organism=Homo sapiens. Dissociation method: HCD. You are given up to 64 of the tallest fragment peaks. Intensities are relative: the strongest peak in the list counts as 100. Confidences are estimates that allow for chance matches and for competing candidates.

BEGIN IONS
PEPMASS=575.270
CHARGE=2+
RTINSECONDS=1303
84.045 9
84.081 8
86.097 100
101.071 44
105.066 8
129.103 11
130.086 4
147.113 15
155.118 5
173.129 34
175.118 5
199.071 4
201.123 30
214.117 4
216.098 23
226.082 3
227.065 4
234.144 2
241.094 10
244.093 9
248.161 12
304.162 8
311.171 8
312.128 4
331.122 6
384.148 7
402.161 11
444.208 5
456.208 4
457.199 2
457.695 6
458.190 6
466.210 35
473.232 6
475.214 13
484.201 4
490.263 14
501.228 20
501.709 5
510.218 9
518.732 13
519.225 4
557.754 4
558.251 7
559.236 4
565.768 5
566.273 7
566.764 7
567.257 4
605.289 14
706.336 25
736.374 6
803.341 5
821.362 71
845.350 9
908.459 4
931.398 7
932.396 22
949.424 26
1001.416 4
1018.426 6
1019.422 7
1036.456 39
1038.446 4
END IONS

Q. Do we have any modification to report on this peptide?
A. No, none to report.

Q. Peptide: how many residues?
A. A total of 10 residues.

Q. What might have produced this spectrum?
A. LSQDTDNQTK
Estimated probability: 90%
Not ruled out: -

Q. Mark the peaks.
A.
m/z 84.045: Imm-Q-NH3
m/z 84.081: Imm-K-NH3
m/z 86.097: Imm-L/I
m/z 101.071: Imm-Q
m/z 129.103: y1-H2O+
m/z 130.086: y1-NH3+
m/z 147.113: y1+
m/z 173.129: a2+
m/z 201.123: b2+
m/z 216.098: int. SQ
m/z 244.093: int. QD
m/z 248.161: y2+
m/z 311.171: b3-H2O+
m/z 331.122: int. SQD
m/z 444.208: b4+
m/z 466.210: y8-H2O++
m/z 473.232: y4-NH3+
m/z 475.214: y8++
m/z 490.263: y4+
m/z 510.218: y9-NH3++
m/z 518.732: y9++
m/z 566.273: p-H2O++
m/z 566.764: p-NH3++
m/z 605.289: y5+
m/z 706.336: y6+
m/z 821.362: y7+
m/z 932.396: y8-NH3+
m/z 949.424: y8+
m/z 1019.422: y9-NH3+
m/z 1036.456: y9+

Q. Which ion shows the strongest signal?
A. What appears at m/z 86.097 is Imm-L/I, namely the immonium ion of leucine or isoleucine.